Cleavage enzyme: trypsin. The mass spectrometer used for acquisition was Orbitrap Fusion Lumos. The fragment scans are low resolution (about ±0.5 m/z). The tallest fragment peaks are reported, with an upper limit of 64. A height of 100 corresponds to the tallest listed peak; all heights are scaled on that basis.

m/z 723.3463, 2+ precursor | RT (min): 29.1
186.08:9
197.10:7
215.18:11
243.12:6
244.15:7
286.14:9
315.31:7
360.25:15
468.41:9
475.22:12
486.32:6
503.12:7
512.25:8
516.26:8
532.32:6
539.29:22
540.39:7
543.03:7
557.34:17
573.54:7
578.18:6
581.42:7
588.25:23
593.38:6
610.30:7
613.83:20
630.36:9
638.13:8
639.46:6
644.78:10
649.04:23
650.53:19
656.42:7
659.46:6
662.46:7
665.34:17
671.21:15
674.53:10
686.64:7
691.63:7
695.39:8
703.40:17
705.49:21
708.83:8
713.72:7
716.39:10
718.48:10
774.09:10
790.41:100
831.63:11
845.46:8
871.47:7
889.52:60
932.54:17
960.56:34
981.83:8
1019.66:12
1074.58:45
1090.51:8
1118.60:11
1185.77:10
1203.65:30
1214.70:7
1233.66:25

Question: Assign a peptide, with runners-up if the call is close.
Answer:
#1 EIENAVSDIDGAGR 99%

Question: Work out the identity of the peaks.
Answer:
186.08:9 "unassigned"
197.10:7 "unassigned"
215.18:11 "a2 or y2-NH3"
243.12:6 "b2"
244.15:7 "unassigned"
286.14:9 "y3-NH3"
315.31:7 "unassigned"
360.25:15 "y4"
468.41:9 "b4-H2O"
475.22:12 "y5"
486.32:6 "b4"
503.12:7 "unassigned"
512.25:8 "unassigned"
516.26:8 "unassigned"
532.32:6 "unassigned"
539.29:22 "b5-H2O"
540.39:7 "unassigned"
543.03:7 "unassigned"
557.34:17 "b5"
573.54:7 "unassigned"
578.18:6 "unassigned"
581.42:7 "unassigned"
588.25:23 "y6"
593.38:6 "y12-H2O(2+)"
610.30:7 "unassigned"
613.83:20 "unassigned"
630.36:9 "unassigned"
638.13:8 "unassigned"
639.46:6 "b6-NH3"
644.78:10 "unassigned"
649.04:23 "unassigned"
650.53:19 "unassigned"
656.42:7 "b6"
659.46:6 "unassigned"
662.46:7 "unassigned"
665.34:17 "unassigned"
671.21:15 "unassigned"
674.53:10 "unassigned"
686.64:7 "unassigned"
691.63:7 "unassigned"
695.39:8 "unassigned"
703.40:17 "y7"
705.49:21 "unassigned"
708.83:8 "unassigned"
713.72:7 "unassigned"
716.39:10 "unassigned"
718.48:10 "unassigned"
774.09:10 "unassigned"
790.41:100 "y8"
831.63:11 "unassigned"
845.46:8 "unassigned"
871.47:7 "y9-H2O"
889.52:60 "y9"
932.54:17 "unassigned"
960.56:34 "y10"
981.83:8 "unassigned"
1019.66:12 "unassigned"
1074.58:45 "y11"
1090.51:8 "unassigned"
1118.60:11 "unassigned"
1185.77:10 "unassigned"
1203.65:30 "y12"
1214.70:7 "b12"
1233.66:25 "unassigned"

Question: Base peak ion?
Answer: m/z 790.41 represents y8, namely the last 8 residues (SDIDGAGR), charge 1+.